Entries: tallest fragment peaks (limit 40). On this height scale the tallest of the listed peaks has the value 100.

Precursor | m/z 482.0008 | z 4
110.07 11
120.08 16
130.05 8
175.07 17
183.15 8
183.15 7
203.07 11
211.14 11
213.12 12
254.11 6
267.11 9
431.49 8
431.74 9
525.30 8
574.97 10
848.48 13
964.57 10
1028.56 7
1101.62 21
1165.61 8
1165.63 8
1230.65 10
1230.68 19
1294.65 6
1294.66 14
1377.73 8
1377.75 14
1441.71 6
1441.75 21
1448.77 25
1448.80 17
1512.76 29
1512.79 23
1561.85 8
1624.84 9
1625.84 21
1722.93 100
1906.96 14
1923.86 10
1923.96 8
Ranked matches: {"DSPLAFEHVM[+15.9949]TRGVRPP": "confident"}
Elemental formula: C84H133N25O25S
Precursor mass error: +6.0 ppm
Explained intensity: 69%
Cleavages seen: 9 of 16
Taxon: Homo sapiens
Precursor neutral mass: 1923.974 Da
Order not shown by the fragments: D1-S2, V9-R12, G13-R15
Labelled peaks: 110.07 (immonium H), 120.08 (immonium F), 175.07 (a2), 183.15 (int(PL-CO)), 203.07 (b2), 211.14 (int(PL)), 213.12 (y2), 267.11 (int(EH)), 525.30 (y5), 574.97 (y15^3+), 964.57 (y9-CH4SO), 1028.56 (y9), 1101.62 (y10-CH4SO), 1165.63 (y10), 1230.68 (y11-CH4SO), 1294.66 (y11), 1377.73 (y12-CH4SO), 1441.75 (y12), 1448.77 (y13-CH4SO), 1512.76 (y13), 1561.85 (y14-CH4SO), 1625.84 (y14), 1722.93 (y15)

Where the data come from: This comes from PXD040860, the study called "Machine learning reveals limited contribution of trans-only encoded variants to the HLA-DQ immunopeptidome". The specimen is from Homo sapiens. Experimental condition: run type: fraction series; strain: IHW09100; material: HLA-homozygous B lymphoblastoid cells; medium: RPMI with 15% fetal bovine serum and sodium pyruvate; extract: HLA-DQ-bound peptides (SPVL3 antibody affinity eluate); fraction: RP-HPLC fraction 22. The peptides were measured without protease digestion. The mass spectrometer was TripleTOF 5600.